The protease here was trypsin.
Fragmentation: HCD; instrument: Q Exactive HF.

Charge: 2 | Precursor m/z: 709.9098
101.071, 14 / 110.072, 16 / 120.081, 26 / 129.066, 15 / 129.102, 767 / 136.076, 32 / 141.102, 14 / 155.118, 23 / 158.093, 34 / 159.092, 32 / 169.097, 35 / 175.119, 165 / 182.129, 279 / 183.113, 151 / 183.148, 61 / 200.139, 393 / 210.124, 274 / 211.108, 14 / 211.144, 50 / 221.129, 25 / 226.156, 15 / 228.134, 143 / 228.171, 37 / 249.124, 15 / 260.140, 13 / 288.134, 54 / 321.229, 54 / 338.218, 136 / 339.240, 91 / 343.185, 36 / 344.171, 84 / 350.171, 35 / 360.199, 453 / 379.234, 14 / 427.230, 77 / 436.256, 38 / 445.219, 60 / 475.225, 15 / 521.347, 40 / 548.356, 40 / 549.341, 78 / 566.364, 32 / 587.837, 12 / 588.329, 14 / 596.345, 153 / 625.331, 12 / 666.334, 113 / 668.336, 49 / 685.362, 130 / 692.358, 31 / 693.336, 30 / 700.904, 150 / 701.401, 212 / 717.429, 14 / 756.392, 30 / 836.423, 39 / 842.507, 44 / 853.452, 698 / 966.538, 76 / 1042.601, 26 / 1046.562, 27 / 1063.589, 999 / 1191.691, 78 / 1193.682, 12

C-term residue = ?
Arginine, symbol R.

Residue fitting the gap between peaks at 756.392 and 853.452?
Delta = 97.060; match: proline (P) (residue mass 97.053).

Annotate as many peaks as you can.
175.119 y1 +R
360.199 y3 +GQ
475.225 y4 +D
685.362 y6 +PL
343.185 y6(2+)
756.392 y7 +A
853.452 y8 +P
427.230 y8(2+)
966.538 y9 +L
1063.589 y10 +P
1191.691 y11 +K
596.345 y11(2+)
228.134 b2 +QV
566.364 b5 +KPL
158.093 y1-NH3
668.336 y6-NH3
836.423 y8-NH3
1046.562 y10-NH3
587.837 y11-NH3(2+)
210.124 b2-H2O
211.108 b2-NH3
338.218 b3-H2O
436.256 b4-NH3
548.356 b5-H2O
549.341 b5-NH3
717.429 b7-NH3
1042.601 b10-NH3
101.071 a1
200.139 a2
700.904 parent-H2O(2+)
701.401 parent-NH3(2+)
141.102 internal PA-CO
169.097 internal PA
183.148 internal PL-CO
211.144 internal PL
226.156 internal KP
228.171 internal VK
339.240 internal KPL
379.234 internal PLPA

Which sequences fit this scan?
QVKPLPAPLDGQR
Probability correct: 99%

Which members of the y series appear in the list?
y1, y3, y4, y6, y7, y8, y9, y10 and y11.